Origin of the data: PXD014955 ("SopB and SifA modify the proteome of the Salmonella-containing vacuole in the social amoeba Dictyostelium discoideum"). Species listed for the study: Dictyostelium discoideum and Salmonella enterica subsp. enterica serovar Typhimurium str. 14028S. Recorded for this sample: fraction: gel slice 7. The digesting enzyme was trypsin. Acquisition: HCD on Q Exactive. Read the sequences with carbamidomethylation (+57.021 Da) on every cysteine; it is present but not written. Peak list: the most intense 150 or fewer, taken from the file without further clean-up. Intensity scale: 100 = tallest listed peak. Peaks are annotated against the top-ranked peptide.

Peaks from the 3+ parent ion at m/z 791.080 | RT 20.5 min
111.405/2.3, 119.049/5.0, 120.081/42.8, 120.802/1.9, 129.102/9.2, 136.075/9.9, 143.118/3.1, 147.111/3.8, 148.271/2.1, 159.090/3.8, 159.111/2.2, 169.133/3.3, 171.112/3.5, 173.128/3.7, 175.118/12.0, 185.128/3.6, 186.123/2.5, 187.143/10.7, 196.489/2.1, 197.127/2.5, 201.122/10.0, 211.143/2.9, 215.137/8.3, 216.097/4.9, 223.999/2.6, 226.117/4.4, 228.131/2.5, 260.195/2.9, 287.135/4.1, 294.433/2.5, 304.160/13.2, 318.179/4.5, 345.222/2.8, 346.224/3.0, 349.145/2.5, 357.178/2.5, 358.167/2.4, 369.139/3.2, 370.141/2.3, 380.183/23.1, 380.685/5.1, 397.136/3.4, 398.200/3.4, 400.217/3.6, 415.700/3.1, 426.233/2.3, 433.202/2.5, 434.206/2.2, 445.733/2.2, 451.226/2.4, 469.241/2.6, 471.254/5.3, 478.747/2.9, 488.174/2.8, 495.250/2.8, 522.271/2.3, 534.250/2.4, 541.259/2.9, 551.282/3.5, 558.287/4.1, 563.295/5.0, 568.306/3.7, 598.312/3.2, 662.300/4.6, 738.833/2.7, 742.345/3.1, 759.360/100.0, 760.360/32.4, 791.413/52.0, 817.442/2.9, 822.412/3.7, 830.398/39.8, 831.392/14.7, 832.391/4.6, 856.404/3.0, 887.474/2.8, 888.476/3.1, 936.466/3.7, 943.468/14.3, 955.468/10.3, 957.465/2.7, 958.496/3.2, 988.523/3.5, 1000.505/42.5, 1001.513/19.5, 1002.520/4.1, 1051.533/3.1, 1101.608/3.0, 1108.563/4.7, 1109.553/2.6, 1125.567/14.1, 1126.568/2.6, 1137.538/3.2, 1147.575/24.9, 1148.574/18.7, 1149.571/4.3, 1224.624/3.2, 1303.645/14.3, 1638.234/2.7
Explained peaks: 175.12 (y1), 304.16 (y2), 433.20 (y3), 534.25 (y4), 662.30 (y5), 759.36 (y6), 380.18 (y6^2), 830.40 (y7), 415.70 (y7^2), 943.47 (y8), 1000.51 (y9), 1147.58 (y10), 1303.65 (y12), 185.13 (b2), 400.22 (b4), 471.25 (b5), 558.29 (b6), 856.40 (b9), 955.47 (b10), 287.14 (y2-NH3), 541.26 (b6-NH3), 1051.53 (b11-NH3), 1108.56 (b12-NH3), 143.12 (internal-LG-CO), 171.11 (internal-LG), 216.10 (internal-NT), 226.12 (internal-PQ), 318.18 (internal-FGL), 357.18 (internal-TASP), 398.20 (internal-PSNV), 568.31 (internal-PSNVLG), 120.08 (Imm-F), 380.69 (y6^2 M+1), 760.36 (y6 M+1), 1001.51 (y9 M+1), 1002.52 (y9 M+2), 1148.57 (y10 M+1), 1149.57 (y10 M+2)
Candidate sequences: {"LANTASPSNVLGVFGLAPQTEER": "99%"}
PTMs: none | Calculated monoisotopic mass: 2370.2179 Da | Cleavages seen: 17 of 22 | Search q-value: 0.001 | Source protein: Transformer-2 protein homolog (tra2, Q54Y98) | Organism: Dictyostelium discoideum | Precursor neutral mass: 2370.218 Da